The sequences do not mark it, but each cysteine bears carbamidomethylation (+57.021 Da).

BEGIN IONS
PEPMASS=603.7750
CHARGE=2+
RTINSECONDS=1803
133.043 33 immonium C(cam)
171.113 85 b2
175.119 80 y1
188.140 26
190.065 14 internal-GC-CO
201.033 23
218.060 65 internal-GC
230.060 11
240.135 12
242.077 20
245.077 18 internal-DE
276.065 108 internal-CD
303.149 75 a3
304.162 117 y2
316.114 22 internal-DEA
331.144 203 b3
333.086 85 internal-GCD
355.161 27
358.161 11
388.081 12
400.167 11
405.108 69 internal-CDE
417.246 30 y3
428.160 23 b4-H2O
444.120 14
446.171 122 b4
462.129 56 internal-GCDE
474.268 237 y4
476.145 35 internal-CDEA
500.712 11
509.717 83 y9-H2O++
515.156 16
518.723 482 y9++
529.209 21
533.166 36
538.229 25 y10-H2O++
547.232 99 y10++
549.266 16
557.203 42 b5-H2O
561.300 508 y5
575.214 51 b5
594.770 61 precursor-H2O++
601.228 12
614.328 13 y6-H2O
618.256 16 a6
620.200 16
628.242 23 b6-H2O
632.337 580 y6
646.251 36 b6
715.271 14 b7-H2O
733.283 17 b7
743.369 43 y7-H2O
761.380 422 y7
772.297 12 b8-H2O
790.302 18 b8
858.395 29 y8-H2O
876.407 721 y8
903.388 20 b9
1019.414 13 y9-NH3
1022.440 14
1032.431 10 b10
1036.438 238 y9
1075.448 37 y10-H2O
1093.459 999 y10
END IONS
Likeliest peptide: IGCDEASGIER - very strong
PTMs: only the fixed ones | Elemental formula: C47H79N15O20S | Theoretical neutral mass: 1205.5347 Da | Error: +0.7 ppm | Share of listed intensity explained: 95% | Bond coverage: 10 of 10 | Neutral mass: 1205.535 Da | Order not fixed by the main ion series: none

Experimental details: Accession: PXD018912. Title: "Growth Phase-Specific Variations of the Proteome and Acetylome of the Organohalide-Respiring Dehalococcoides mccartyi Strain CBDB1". Material from Dehalococcoides mccartyi CBDB1 was analysed. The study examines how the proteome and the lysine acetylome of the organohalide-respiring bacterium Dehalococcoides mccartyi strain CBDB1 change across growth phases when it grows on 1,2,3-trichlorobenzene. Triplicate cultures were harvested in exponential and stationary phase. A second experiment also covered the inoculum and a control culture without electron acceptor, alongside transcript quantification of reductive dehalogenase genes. The sample: strain: CBDB1; material: cells; medium: carbonate-buffered synthetic medium with acetate, hydrogen and 1,2,3-trichlorobenzene. The digestion used trypsin.